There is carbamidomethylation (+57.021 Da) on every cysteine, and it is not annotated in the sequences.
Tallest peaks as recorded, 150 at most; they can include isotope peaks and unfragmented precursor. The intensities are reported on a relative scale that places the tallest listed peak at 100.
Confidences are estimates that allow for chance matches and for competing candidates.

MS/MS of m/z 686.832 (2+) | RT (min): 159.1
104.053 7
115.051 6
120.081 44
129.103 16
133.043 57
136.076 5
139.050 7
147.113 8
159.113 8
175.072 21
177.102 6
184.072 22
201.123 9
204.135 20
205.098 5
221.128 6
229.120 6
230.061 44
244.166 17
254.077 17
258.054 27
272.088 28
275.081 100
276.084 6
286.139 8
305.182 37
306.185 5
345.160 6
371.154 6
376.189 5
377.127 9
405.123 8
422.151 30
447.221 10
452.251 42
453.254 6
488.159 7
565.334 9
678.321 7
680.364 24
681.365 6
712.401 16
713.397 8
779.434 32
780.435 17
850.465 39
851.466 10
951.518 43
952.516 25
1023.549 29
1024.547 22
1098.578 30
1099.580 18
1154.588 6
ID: CNFTAVDIFTGK (confident, 99%)
Modified residues: only the fixed ones; Formula: C61H93N15O19S; Backbone bonds with an ion: 10 of 11; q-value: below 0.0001; Observed mass: 1371.649 Da; Residues the ladder does not order: C1-N2
Ion assignments: 275.081: b2 | 133.043: a1 | 120.081: Imm-F | 951.518: y9 | 452.251: y4 | 850.465: y8 | 305.182: y3 | 779.434: y7 | 422.151: b3 | 1098.578: y10 | 258.054: b2-NH3 | 952.516: y9 13C | 680.364: y6 | 204.135: y2 | 1099.580: y10 13C | 780.435: y7 13C | 129.103: y1-H2O | 851.466: y8 13C | 565.334: y5 | 201.123: internal DI-CO | 147.113: y1 | 405.123: b3-NH3 | 286.139: internal AVD | 678.321: precursor-NH3++ | 681.365: y6 13C | 229.120: internal DI | 453.254: y4 13C | 276.084: b2 13C | 376.189: internal DIF | 306.185: y3 13C

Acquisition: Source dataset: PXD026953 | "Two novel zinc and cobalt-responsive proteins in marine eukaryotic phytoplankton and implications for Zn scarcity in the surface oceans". Sample details: organism: Thalassiosira pseudonana; strain: CCMP1335; material: whole cells; treatment: zinc added (no cobalt); time: log phase; medium: EDTA-buffered trace metal seawater medium. The sample was digested using trypsin. Instrument = Q Exactive.